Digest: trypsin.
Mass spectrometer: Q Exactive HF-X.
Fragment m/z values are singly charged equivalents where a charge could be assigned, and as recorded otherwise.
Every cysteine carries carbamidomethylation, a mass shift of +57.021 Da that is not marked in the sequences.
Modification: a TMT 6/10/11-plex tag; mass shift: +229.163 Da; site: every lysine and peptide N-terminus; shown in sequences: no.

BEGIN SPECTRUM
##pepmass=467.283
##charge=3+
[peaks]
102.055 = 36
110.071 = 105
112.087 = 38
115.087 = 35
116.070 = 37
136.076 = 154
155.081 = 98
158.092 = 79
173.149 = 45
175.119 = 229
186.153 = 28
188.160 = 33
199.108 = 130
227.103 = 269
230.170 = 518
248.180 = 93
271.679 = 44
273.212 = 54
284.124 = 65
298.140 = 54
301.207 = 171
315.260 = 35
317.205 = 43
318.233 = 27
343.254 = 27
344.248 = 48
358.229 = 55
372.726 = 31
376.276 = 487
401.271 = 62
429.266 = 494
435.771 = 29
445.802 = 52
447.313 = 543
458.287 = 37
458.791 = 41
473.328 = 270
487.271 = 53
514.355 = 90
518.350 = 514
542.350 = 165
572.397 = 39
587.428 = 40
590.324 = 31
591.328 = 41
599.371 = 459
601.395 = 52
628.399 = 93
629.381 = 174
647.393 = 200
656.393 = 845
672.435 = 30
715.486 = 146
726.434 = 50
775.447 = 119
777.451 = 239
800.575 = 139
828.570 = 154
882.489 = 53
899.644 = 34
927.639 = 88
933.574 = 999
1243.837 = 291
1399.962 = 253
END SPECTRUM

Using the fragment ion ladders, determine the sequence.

The neutral mass is 1398.827 Da for the 3+ precursor at m/z 467.283.

y series, reading in from the C-terminus, initial value water plus a proton (19.018):
y1 376.276: +357.258 = K(+229.16)
y2 447.313: +71.037 = A
y3 518.350: +71.037 = A
y4 647.393: +129.043 = E
Between the last y ion and the whole peptide (MH+): 752.44 = residues not identified by this step

Series: b; read from: N-terminus; start: a proton (1.007):
b1 301.207: +300.200 = A with the terminal +229.16
b2 429.266: +128.059 = Q
b3 542.350: +113.084 = L/I
b4 599.371: +57.021 = G
b5 656.393: +57.022 = G
b7 882.489: +226.096 = perhaps E + P (order unknown)
Between the last b ion and the whole peptide (MH+ - H2O): 499.33 = residues not identified by this step

Across the two ladders, b 656.393 to the complement of y 647.393: 97.06 = P

Matched to AQLGGPEAAK, 1398.824 Da calc. The mass differences alone cannot distinguish L from I.

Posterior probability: 99%
Ion assignments: [(656.393, "b5"), (447.313, "y2"), (230.170, "tag ion"), (518.350, "y3"), (429.266, "b2"), (376.276, "y1"), (599.371, "b4"), (227.103, "int(PE)"), (647.393, "y4"), (629.381, "y4-H2O"), (301.207, "b1"), (542.350, "b3"), (199.108, "int(PE-CO)"), (155.081, "int(GP)"), (628.399, "a5"), (514.355, "a3"), (284.124, "int(GPE)"), (401.271, "a2"), (298.140, "int(PEA)"), (273.212, "a1"), (882.489, "b7"), (726.434, "y5-H2O"), (102.055, "immonium E"), (372.726, "y5(2+)")]